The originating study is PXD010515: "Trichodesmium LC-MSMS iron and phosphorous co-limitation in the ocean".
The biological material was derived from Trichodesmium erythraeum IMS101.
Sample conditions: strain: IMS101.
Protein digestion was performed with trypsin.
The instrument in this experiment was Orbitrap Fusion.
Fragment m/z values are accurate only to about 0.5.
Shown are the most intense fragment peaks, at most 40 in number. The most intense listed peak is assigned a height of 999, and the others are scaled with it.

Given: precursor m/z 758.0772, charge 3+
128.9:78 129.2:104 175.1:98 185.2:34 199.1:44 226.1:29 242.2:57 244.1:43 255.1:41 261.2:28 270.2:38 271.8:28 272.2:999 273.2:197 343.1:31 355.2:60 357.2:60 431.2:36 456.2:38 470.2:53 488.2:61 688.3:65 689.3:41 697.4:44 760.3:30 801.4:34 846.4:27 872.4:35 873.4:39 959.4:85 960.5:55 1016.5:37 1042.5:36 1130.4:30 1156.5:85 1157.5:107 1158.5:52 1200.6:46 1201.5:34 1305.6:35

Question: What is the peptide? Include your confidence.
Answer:
1. IKLDQVFDGLAISLKDEDPR, secure

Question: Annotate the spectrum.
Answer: 175.1 = y(1)+ | 242.2 = b(2)+ | 255.1 = y(2)-NH3+ | 272.2 = y(2)+ | 355.2 = b(3)+ | 470.2 = b(4)+ | 697.4 = b(6)+ | 872.4 = y(7)+ | 1016.5 = b(9)+ | 1200.6 = b(11)+ | 1201.5 = b(11)+ isotope